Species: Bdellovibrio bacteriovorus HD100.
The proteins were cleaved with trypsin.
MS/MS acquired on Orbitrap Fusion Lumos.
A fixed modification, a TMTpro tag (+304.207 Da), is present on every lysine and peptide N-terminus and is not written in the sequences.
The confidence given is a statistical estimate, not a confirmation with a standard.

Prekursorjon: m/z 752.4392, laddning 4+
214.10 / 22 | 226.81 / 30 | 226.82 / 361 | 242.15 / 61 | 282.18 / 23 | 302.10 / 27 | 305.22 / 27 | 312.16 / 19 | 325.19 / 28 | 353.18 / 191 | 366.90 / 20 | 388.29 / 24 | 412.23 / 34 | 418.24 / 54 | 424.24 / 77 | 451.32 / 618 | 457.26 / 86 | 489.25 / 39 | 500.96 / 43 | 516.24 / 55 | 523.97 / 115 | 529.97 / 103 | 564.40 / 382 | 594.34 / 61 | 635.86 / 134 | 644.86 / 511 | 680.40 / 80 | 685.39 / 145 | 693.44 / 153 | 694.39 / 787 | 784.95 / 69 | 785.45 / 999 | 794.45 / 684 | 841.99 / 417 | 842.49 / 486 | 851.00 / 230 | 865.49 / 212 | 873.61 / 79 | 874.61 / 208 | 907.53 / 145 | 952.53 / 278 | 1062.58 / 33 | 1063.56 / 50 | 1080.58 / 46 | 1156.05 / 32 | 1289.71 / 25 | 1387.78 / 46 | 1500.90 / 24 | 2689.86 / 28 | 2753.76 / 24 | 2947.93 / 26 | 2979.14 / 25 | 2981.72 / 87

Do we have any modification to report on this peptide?
No, none to report.

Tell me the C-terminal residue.
Lysine, symbol K.

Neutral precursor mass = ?
3005.728 Da = 4 × (m/z − 1.00728).

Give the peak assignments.
785.45 -> b12-H2O²⁺, 694.39 -> b10²⁺, 794.45 -> b12²⁺, 451.32 -> y1, 644.86 -> b9²⁺, 842.49 -> b13-H2O²⁺ isotope, 841.99 -> b13-H2O²⁺, 564.40 -> y2, 952.53 -> y6, 851.00 -> b13²⁺, 865.49 -> y5, 693.44 -> y3, 907.53 -> b14²⁺, 685.39 -> b10-H2O²⁺, 635.86 -> b9-H2O²⁺, 424.24 -> y5-H2O²⁺, 242.15 -> internal-LQ, 594.34 -> b8²⁺, 1063.56 -> y7-NH3, 1080.58 -> y7, 1387.78 -> b10, 1062.58 -> y7-H2O, 305.22 -> whole tag, 302.10 -> internal-GDE, 1289.71 -> y9-NH3

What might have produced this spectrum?
SRPELVNSTVISLLLQSGDELK
Probability correct: 99%

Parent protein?
histidine kinase (cheA, Q6MHS1), residues 69 to 90.

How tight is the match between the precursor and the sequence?
The computed m/z is 752.4387; the error is therefore +0.6 ppm.

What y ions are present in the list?
y1, y2, y3, y5, y6 and y7.

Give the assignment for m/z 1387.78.
The ion b10 gives the peak at m/z 1387.78; it corresponds to the first 10 residues (SRPELVNSTV), charge 1+.